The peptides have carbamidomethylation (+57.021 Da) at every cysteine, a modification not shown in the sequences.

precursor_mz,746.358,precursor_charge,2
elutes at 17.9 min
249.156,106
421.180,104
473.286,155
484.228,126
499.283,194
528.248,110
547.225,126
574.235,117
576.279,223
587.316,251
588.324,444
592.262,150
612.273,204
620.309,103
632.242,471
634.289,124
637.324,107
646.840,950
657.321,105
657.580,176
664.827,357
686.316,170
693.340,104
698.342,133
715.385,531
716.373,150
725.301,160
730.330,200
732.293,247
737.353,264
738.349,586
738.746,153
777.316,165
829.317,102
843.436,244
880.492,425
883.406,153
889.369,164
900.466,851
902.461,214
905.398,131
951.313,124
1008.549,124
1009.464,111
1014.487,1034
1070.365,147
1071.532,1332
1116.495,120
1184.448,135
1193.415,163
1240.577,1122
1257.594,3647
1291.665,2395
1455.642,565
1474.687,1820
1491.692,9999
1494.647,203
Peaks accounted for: 473.286 = y4, 587.316 = y5, 715.385 = y6, 843.436 = y7, 900.466 = y8, 1071.532 = y10, 1257.594 = y11, 664.827 = y12 2+, 421.180 = b3, 592.262 = b5, 777.316 = b7, 905.398 = b8, 1240.577 = y11-NH3, 574.235 = b5-H2O, 632.242 = b6-NH3, 737.353 = p-H2O 2+
Shortlist: {"YAWGNGQQNQLGR": 0.99}
Molecular formula: C64H94N22O20 | Intensity explained: 30% | Bonds covered: 8 of 12 | From protein: RCC1-like domain-containing protein (PDIGIT_LOCUS13527, A0A9W4UQA8) | Protein's organism: Periconia digitata

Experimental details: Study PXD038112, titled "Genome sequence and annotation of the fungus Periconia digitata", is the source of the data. Sample: Periconia digitata. Recorded for this sample: strain: Y3 (CNCM I-4278); material: mycelium. enzyme=trypsin. Analysis was carried out on timsTOF Pro.